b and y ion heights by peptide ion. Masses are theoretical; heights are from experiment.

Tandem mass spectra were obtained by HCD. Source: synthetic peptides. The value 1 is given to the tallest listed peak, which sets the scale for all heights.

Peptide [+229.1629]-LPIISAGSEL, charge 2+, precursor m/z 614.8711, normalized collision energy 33
132.102 [0.11] (y1)
261.145 [0.11] (y2)
343.254 [0.55] (b1)
348.177 [0.05] (y3)
405.198 [0.04] (y4)
440.307 [0.05] (b2)
476.235 [0.04] (y5)
553.391 [0.89] (b3)
563.267 [0.03] (y6)
666.475 [1.00] (b4)
753.507 [0.61] (b5)
824.544 [0.29] (b6)
881.566 [0.37] (b7)
968.598 [0.24] (b8)
1097.640 [0.07] (b9)

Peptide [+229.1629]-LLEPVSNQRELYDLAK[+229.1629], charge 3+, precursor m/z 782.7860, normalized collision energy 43
343.254 [1.00] (b1)
376.276 [0.61] (y1)
447.313 [0.36] (y2)
456.338 [0.57] (b2)
560.397 [0.53] (y3)
585.381 [0.86] (b3)
618.861 [0.02] (y8^2+)
633.872 [0.06] (b9^2+)
675.424 [0.20] (y4)
682.890 [0.01] (y9^2+)
698.393 [0.02] (b10^2+)
781.502 [0.16] (b5)
836.467 [0.02] (b12^2+)
838.487 [0.15] (y5)
868.534 [0.05] (b6)
881.488 [0.19] (y13^2+)
893.980 [0.14] (b13^2+)
946.010 [0.04] (y14^2+)
950.523 [0.02] (b14^2+)
951.571 [0.07] (y6)
982.577 [0.04] (b7)
1002.552 [0.06] (y15^2+)
1080.614 [0.05] (y7)
1110.636 [0.03] (b8)

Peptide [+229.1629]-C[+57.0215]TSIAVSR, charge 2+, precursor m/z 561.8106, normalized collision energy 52
175.119 [0.83] (y1)
262.151 [0.16] (y2)
361.219 [0.06] (y3)
390.201 [0.37] (b1)
432.257 [0.11] (y4)
491.249 [0.36] (b2)
545.341 [0.03] (y5)
578.281 [1.00] (b3)
632.373 [0.05] (y6)
691.365 [0.31] (b4)
733.420 [0.05] (y7)
762.402 [0.11] (b5)

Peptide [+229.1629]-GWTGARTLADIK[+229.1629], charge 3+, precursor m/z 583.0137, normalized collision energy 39
287.192 [0.10] (b1)
376.276 [0.38] (y1)
429.743 [0.20] (b6^2+)
445.281 [0.06] (y6^2+)
473.271 [0.10] (b2)
480.267 [0.03] (b7^2+)
489.360 [0.74] (y2)
536.809 [0.04] (b8^2+)
572.327 [0.07] (b9^2+)
574.319 [0.10] (b3)
587.361 [0.08] (y9^2+)
604.387 [0.24] (y3)
629.841 [1.00] (b10^2+)
631.340 [0.14] (b4)
637.885 [0.08] (y10^2+)
675.424 [0.30] (y4)
686.383 [0.04] (b11^2+)
702.377 [0.11] (b5)
730.925 [0.06] (y11^2+)
788.508 [0.10] (y5)
889.556 [0.08] (y6)
1258.674 [0.02] (b10)

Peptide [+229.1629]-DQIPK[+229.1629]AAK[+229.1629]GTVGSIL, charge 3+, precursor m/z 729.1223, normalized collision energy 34
132.102 [0.08] (y1)
245.186 [0.12] (y2)
345.197 [1.00] (b1)
473.256 [0.96] (b2)
520.829 [0.24] (b5^2+)
556.347 [0.22] (b6^2+)
586.340 [0.82] (b3)
591.866 [0.16] (b7^2+)
683.393 [0.02] (b4)
751.987 [0.02] (y11^2+)
770.495 [0.12] (b8^2+)
799.006 [0.08] (b9^2+)
800.514 [0.56] (y12^2+)
849.529 [0.12] (b10^2+)
857.056 [0.08] (y13^2+)
899.064 [0.06] (b11^2+)
921.085 [0.10] (y14^2+)
927.574 [0.10] (b12^2+)
971.090 [0.12] (b13^2+)
1003.635 [0.04] (y8)
1040.651 [0.02] (b5)
1074.672 [0.04] (y9)
1111.688 [0.02] (b6)
1145.709 [0.06] (y10)
1600.020 [0.04] (y12)

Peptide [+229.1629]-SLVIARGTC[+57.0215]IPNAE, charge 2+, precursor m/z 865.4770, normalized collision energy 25
317.202 [0.10] (b1)
430.193 [1.00] (y4)
430.286 [0.08] (b2)
529.355 [0.15] (b3)
543.277 [0.08] (y5)
594.342 [0.09] (b9^2+)
642.439 [0.09] (b4)
650.884 [0.59] (b10^2+)
699.410 [0.07] (b11^2+)
713.476 [0.05] (b5)
756.432 [0.36] (b12^2+)
791.951 [0.97] (b13^2+)
869.577 [0.08] (b6)
1027.646 [0.05] (b8)
1088.515 [0.06] (y10)
1187.677 [0.04] (b9)
1201.599 [0.08] (y11)
1300.761 [0.44] (b10)

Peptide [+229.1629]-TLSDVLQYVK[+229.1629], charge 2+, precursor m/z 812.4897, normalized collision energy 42
331.218 [0.33] (b1)
376.276 [0.43] (y1)
444.302 [0.15] (b2)
475.344 [0.21] (y2)
531.334 [0.09] (b3)
638.407 [0.23] (y3)
646.361 [1.00] (b4)
745.429 [0.38] (b5)
766.466 [0.13] (y4)
858.513 [0.27] (b6)
879.550 [0.11] (y5)
978.619 [0.07] (y6)
986.572 [0.23] (b7)
1093.646 [0.03] (y7)
1149.635 [0.07] (b8)
1180.677 [0.03] (y8)
1248.704 [0.02] (b9)
1293.762 [0.02] (y9)